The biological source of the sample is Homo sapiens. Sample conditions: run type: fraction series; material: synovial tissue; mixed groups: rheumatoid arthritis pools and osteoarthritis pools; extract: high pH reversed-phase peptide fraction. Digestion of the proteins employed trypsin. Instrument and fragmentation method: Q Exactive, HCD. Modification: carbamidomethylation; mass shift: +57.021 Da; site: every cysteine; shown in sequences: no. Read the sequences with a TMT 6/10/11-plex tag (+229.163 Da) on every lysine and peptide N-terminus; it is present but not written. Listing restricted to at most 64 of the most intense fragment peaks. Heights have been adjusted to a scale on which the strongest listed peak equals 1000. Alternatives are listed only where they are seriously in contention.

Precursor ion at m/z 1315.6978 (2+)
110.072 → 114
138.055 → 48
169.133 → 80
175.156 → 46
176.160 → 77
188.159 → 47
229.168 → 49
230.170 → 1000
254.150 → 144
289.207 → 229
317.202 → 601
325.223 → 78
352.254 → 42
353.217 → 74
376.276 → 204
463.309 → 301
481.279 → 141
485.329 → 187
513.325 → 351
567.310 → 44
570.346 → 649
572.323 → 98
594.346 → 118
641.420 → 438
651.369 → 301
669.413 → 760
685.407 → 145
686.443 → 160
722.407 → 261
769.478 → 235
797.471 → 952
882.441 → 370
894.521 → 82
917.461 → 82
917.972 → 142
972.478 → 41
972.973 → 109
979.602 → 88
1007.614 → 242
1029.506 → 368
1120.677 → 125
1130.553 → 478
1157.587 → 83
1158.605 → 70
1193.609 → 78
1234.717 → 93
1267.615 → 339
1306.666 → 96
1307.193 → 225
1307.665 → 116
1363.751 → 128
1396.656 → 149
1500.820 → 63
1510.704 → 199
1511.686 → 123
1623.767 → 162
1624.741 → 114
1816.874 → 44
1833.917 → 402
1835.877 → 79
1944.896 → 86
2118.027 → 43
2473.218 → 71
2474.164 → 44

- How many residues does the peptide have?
  A total of 20 residues.

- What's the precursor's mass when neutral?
  2629.381 Da = 2 × (m/z − 1.00728).

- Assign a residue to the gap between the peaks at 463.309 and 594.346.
  The spacing comes out at 131.037. That corresponds to methionine (M), residue mass 131.040.

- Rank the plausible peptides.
  SPVGVQPILNEHTFCAGMSK (high, 99%)

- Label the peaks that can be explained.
  110.072 immonium H, 230.170 whole tag, 254.150 internal PVG, 289.207 a1, 317.202 b1, 353.217 internal PVGV, 376.276 y1, 463.309 y2, 481.279 internal PVGVQ, 485.329 a3, 513.325 b3, 567.310 internal PILNE, 570.346 b4, 594.346 y3, 641.420 a5, 651.369 y4, 669.413 b5, 722.407 y5, 769.478 a6, 797.471 b6, 882.441 y6, 894.521 b7, 917.461 y14++, 972.478 y15-H2O++, 972.973 y15-NH3++, 1007.614 b8, 1029.506 y7, 1120.677 b9, 1130.553 y8, 1157.587 y19++, 1234.717 b10, 1267.615 y9, 1307.193 precursor-NH3++, 1396.656 y10, 1500.820 b12, 1510.704 y11, 1623.767 y12, 1816.874 y14-NH3, 1833.917 y14

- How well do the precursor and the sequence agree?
  The expected m/z is 1315.6954, making the error +1.8 ppm.

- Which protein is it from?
  Haptoglobin (HP, P00738), residues 326 to 345.

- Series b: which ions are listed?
  b1, b3, b4, b5, b6, b7, b8, b9, b10 and b12.